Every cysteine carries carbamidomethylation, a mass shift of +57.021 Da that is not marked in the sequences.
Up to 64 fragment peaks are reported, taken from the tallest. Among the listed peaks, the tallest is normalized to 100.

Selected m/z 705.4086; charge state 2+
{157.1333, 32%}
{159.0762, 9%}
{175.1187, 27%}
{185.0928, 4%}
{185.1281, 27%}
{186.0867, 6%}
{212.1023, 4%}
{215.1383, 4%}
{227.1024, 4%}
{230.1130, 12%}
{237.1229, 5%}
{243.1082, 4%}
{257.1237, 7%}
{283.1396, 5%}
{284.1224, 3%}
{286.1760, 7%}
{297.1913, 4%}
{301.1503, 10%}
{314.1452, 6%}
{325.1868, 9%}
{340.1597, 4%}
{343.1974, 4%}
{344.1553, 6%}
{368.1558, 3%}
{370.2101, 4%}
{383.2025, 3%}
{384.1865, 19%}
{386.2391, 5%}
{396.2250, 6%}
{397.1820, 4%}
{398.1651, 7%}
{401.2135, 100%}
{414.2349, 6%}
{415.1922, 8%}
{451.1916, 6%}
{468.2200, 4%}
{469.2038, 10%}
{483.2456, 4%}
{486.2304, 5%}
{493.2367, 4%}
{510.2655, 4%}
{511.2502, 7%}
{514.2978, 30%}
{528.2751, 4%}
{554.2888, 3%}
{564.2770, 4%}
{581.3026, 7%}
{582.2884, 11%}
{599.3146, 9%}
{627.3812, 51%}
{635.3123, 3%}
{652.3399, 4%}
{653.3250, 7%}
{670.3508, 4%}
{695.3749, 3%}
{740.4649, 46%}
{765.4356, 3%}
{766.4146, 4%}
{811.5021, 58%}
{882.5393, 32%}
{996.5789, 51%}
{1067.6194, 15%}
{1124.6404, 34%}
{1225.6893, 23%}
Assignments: a2 = 157.1333, int(TG) = 159.0762, y1 = 175.1187, b2 = 185.1281, int(AN) = 186.0867, int(TGA-H2O) = 212.1023, int(LT) = 215.1383, int(PE) = 227.1024, int(TGA) = 230.1130, int(GAN) = 243.1082, int(ANA) = 257.1237, b3 = 286.1760, int(GANA) = 314.1452, b4-H2O = 325.1868, b4 = 343.1974, int(TGAN) = 344.1553, int(NAAI) = 370.2101, y3-H2O = 383.2025, y3-NH3 = 384.1865, a5 = 386.2391, b5-H2O = 396.2250, y3 = 401.2135, b5 = 414.2349, b6-H2O = 510.2655, b6-NH3 = 511.2502, y4 = 514.2978, b6 = 528.2751, b7-H2O = 581.3026, b7-NH3 = 582.2884, b7 = 599.3146, y5 = 627.3812, b8-H2O = 652.3399, b8-NH3 = 653.3250, b8 = 670.3508, y6 = 740.4649, b9-NH3 = 766.4146, y7 = 811.5021, y8 = 882.5393, y9 = 996.5789, y10 = 1067.6194, y11 = 1124.6404, y12 = 1225.6893
ID: ALTGANAAILIPER - 0.99
Mods: none
Cleavages seen: 11 of 13
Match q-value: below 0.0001
Protein: UDP-N-acetylglucosamine--N-acetylmuramyl-(pentapeptide) pyrophosphoryl-undecaprenol N-acetylglucosamine transferase (murG, Q5LU63)
Position in protein: 299-312
Taxon: Ruegeria pomeroyi
Precursor neutral mass: 1408.803 Da
Residues whose order the peaks leave open: A1-L2, P12-E13

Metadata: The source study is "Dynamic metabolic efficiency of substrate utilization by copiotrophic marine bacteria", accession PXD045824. Species in the dataset: Alteromonas macleodii and Ruegeria pomeroyi DSS-3. The sample: strain: DSS-3; material: cells; medium: acetate. The digesting enzyme was trypsin. Instrument of acquisition: Orbitrap Fusion.